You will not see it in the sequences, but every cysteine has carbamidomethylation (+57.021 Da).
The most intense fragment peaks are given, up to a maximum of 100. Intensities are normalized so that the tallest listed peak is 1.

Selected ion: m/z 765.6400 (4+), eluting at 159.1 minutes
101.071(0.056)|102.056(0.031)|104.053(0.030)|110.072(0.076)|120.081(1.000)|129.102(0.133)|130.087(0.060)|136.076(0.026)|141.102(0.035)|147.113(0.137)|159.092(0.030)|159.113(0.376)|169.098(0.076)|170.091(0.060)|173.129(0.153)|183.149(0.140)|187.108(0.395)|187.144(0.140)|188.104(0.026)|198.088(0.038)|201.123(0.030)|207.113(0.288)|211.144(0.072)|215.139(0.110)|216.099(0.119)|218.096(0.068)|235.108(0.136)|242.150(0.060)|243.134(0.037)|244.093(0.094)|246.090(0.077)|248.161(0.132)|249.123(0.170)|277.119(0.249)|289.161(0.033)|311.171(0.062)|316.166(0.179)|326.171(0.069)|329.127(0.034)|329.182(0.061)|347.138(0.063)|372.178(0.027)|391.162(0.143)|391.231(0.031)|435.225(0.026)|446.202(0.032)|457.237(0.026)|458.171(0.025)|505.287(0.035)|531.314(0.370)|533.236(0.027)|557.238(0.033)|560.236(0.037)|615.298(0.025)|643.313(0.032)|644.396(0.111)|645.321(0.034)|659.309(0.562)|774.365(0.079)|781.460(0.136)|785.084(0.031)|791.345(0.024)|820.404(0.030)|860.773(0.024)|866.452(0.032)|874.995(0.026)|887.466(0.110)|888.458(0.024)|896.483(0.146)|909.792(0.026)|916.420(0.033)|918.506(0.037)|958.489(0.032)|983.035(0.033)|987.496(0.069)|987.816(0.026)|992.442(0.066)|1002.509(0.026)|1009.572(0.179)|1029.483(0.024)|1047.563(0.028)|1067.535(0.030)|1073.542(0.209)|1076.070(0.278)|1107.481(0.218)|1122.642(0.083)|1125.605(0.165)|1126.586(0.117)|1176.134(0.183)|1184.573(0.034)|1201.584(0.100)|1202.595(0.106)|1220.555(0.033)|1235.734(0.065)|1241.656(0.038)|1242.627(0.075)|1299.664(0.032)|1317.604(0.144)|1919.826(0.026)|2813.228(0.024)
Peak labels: y1 +K (147.113); y2 +T (248.161); y5 +PSV (531.314); y6 +L (644.396); y7 +H (781.460); y7^2 (391.231); y8 +D (896.483); y9 +L (1009.572); y9^2 (505.287); y10 +I (1122.642); y11 +L (1235.734); y15^2 (874.995); y16^2 +S (918.506); y17^2 +E (983.035); y18^2 +E (1047.563); y19^2 +G (1076.070); y20^2 +V (1125.605); y21^2 +T (1176.134); y22^2 +M (1241.656); b2 +VS (187.108); y1-H2O (129.102); y1-NH3 (130.087); b2-H2O (169.098); b3-H2O (316.166); b5-NH3 (560.236); b7-H2O (791.345); b19-NH3^2 (1073.542); a2 (159.113); internal TV-CO (173.129); internal LP-CO (183.149); internal TV (201.123); internal SF-CO (207.113); internal LP (211.144); internal EN-CO (216.099); internal NM-CO (218.096); internal SF (235.108); internal QL (242.150); internal EN (244.093); internal NM (246.090); internal FE-CO (249.123); internal FE (277.119); internal NMT-H2O (329.127); internal NMT (347.138); internal FEN (391.162); imm(Q) (101.071); imm(E) (102.056); imm(M) (104.053); imm(H) (110.072); imm(F) (120.081)
Sequence: VSFENMTVGEESKQEQLILDHLPSVTK as its M+1 isotope
Reliability: 0.80
Other contenders: VSFEN[Deamidated]MTVGEESKQEQLILDHLPSVTK 0.05
Either deamidation, or the instrument picked a heavier isotope.
Protein match: A-kinase anchor protein 9 (AKAP9, Q99996)
Organism: Homo sapiens
Observed mass: 3058.531 Da (M+1 peak)

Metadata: The sample was prepared from Homo sapiens. Sample details: material: cell line. Protein cleavage by trypsin. These are HCD spectra.